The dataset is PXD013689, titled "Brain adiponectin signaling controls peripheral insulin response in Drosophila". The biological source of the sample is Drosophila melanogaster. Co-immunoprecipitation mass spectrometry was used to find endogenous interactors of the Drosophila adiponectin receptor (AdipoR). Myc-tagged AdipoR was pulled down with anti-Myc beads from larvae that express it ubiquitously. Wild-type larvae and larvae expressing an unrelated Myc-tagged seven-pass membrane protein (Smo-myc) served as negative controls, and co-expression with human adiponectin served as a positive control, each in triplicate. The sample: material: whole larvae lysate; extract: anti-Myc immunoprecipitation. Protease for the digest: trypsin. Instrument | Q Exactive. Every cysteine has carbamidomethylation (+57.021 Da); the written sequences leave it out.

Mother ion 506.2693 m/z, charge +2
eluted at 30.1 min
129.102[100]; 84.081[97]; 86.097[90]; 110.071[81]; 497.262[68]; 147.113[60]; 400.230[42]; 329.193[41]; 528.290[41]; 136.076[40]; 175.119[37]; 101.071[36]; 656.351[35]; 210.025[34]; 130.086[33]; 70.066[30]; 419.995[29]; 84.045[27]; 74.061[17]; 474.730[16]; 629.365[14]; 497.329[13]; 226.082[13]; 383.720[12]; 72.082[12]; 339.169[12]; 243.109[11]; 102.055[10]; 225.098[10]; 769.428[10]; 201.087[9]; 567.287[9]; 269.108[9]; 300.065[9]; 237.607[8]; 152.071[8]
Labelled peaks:
70.066	Imm-P
84.045	Imm-Q-NH3
86.097	Imm-L/I
101.071	a1
175.119	y1
225.098	b2-H2O
226.082	b2-NH3
243.109	b2
329.193	y3
339.169	b3-NH3
400.230	y4
497.262	p-H2O++
528.290	y5
656.351	y6
769.428	y7
Rank 1: QNLQQAPGR 0.99
Mods: none | Formula: C41H70N16O14 | Monoisotopic mass: 1010.5257 Da | Precursor error: -1.7 ppm | Explained intensity: 45% | From protein: SD06626p (Chro, Q8T9D1) | Taxon: Drosophila melanogaster | Observed mass: 1010.524 Da